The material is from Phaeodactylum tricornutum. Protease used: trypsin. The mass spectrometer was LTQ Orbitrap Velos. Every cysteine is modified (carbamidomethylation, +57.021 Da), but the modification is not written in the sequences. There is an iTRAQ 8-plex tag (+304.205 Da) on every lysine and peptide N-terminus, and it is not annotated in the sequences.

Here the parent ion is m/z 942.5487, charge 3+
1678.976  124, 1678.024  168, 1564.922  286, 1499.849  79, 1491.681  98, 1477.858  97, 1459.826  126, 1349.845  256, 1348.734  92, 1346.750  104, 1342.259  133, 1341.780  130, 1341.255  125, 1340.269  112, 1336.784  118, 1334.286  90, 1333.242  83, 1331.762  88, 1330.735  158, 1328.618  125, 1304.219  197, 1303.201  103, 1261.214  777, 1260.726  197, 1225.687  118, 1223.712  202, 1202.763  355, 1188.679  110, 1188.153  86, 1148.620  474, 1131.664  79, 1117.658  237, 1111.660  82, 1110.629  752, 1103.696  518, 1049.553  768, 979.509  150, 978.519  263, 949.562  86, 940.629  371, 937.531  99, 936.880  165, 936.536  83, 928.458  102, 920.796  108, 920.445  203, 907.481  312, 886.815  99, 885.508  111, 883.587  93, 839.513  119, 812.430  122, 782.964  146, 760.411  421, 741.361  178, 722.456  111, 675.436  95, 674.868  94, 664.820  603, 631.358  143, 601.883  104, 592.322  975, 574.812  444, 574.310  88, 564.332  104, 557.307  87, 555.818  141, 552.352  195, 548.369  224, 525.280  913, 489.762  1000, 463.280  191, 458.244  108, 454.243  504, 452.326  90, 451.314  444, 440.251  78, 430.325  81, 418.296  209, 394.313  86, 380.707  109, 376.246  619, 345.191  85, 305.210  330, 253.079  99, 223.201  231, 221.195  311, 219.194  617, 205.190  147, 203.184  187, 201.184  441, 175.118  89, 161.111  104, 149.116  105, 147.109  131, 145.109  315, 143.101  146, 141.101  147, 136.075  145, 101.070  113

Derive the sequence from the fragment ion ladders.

From precursor m/z 942.5487 and charge 3+, the neutral mass comes to 2824.624 Da.

y ladder from the C-terminus, baseline water + proton = 19.018:
y1 451.314: +432.296 = K(+304.21)
y3 940.629: +489.315 = maybe G + K(+304.21); order not shown
y4 1103.696: +163.067 = Y
y5 1202.763: +99.067 = V
y6 1349.845: +147.082 = F
y8 1564.922: +215.077 = maybe N + T, or Q + S; order not shown
y9 1678.024: +113.102 = L/I
Gap between the last y ion and the whole peptide (MH+): 1147.61 = a gap, left open

b-ion series, N-terminus onward, starting at 1.007 (a proton):
b1 376.246: +375.239 = A with the terminal +304.21
b2 463.280: +87.034 = S
b3 592.322: +129.042 = E
b5 760.411: +168.089 = maybe A + P; order not shown
b6 907.481: +147.070 = F
b7 978.519: +71.038 = A
b8 1049.553: +71.034 = A
b9 1148.620: +99.067 = V
b11 1348.734: +200.114 = maybe L/I + S, or T + V; order not shown

The complement of y 1564.922 lies 87.02 from b 1348.734: S
The complement of y 1349.845 lies 128.06 from b 1348.734: Q

That gives ASE<gap 168.089>FAAVLSQFVY<gap 489.315>K; these steps do not settle the rest. Each L may be isoleucine.

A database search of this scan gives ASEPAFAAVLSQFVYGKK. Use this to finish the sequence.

The gap of 168.089 is PA, calculated 168.090.
The gap of 489.315 is GK[iTRAQ8plex], calculated 489.322.
The peptide's calculated mass is 2824.626 Da.

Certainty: high, 99%
Annotation:
592.322 b_3
1049.553 b_8
376.246 b_1
1103.696 y_4
1148.620 b_9
451.314 y_1
760.411 b_5
940.629 y_3
1202.763 y_5
305.210 cleaved tag
907.481 b_6
1564.922 y_8
978.519 b_7
1349.845 y_6
1117.658 y_15++
552.352 y_4++
463.280 b_2
1678.024 y_9
936.880 precursor-NH3+++
1330.735 b_11-H2O
782.964 y_8++
136.075 immonium Y
839.513 y_9++
1225.687 y_17++
101.070 immonium Q
564.332 a_3
601.883 y_5++
1348.734 b_11
574.310 b_3-H2O
557.307 PAFAAV internal
1188.153 b_17++
936.536 precursor-H2O+++